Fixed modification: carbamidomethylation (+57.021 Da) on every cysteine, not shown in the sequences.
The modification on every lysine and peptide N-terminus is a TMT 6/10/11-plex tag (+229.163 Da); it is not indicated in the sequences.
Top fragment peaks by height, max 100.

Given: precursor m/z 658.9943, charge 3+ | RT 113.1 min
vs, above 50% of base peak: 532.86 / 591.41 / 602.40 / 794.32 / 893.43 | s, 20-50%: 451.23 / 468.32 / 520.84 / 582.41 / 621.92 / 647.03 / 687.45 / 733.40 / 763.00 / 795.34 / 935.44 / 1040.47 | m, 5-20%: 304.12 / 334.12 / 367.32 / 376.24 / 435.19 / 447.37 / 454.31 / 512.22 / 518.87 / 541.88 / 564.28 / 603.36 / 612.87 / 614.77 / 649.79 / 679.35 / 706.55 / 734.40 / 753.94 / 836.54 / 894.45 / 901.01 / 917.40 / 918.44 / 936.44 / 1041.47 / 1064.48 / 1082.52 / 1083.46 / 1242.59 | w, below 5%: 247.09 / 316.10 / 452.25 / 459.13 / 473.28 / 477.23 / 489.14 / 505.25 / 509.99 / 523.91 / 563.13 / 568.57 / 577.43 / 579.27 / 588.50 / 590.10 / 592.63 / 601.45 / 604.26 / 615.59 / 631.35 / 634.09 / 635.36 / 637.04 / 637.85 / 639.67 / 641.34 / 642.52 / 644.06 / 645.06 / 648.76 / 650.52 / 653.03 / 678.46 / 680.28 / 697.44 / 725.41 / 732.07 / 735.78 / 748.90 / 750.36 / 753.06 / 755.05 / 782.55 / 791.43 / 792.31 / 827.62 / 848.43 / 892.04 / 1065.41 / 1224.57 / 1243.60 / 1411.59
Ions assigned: 304.12: y(2) +ER | 451.23: y(3) +F | 564.28: y(4) +I | 679.35: y(5) +D | 512.22: y(8)++ +MRG | 1411.59: b(10) | 763.00: b(11)++ +I | 836.54: b(12)++ +F | 901.01: b(13)++ +E | 733.40: y(12)-H2O++ | 753.94: b(11)-H2O++ | 577.43: a(3) | 452.25: y(3) isotope | 680.28: y(5) isotope
ID: FDIEMSMRGDIFER
Match probability: 0.90
Lower-ranked matches: none
Chemical formula: C83[13C]4H136N21[15N]O26S2
Precursor error: +3.5 ppm
Species: Homo sapiens

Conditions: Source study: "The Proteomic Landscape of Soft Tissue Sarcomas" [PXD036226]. This sample is of Homo sapiens origin. Sample conditions: material: formalin-fixed paraffin-embedded tumour tissue; clinical group: soft tissue sarcoma; mixed: 10 sarcoma patient samples plus pooled reference; fraction: high-pH fraction 04. Digestion: trypsin. Instrument: Orbitrap Fusion Lumos (fragmentation by CID). Fragment masses are of low resolution, good to about 0.5 m/z.